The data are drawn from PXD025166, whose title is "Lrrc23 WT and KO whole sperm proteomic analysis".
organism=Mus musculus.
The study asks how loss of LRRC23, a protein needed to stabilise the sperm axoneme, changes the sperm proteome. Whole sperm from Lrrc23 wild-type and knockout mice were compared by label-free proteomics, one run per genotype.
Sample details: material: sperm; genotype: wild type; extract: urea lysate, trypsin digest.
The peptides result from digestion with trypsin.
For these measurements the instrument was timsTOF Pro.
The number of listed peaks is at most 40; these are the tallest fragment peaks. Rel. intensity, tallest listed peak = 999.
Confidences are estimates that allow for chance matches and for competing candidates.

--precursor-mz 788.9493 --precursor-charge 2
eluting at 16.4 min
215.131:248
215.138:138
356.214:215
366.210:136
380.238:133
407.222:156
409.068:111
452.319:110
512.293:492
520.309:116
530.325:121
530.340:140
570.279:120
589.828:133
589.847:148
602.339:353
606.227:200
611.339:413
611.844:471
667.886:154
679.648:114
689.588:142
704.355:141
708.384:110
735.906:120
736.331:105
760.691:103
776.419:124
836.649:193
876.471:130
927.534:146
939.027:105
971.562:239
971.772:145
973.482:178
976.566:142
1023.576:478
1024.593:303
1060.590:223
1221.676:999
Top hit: ELIPTPADLPILER
Reliability: highly likely
Modifications: none
Chemical formula: C72H121N17O22
Theoretical neutral mass: 1575.8872 Da
Precursor mass error: -2.0 ppm
Explained intensity: 46%
Backbone bonds with an ion: 4 of 13
Protein: Multidrug and toxin extrusion protein 2 (Slc47a2, Q3V050)
Protein positions: 489-502
Taxon: Mus musculus
Precursor neutral mass: 1575.884 Da
Order not fixed by the main ion series: E1-L2, P4-T5, P6-P10, I11-R14
Fragment matches:
a2: 215.138
b3: 356.214
y9 2+: 512.293
y4: 530.325
y11-H2O 2+: 602.339
y11 2+: 611.339
y11 2+ iso1: 611.844
y12 2+: 667.886
y9: 1023.576
y11: 1221.676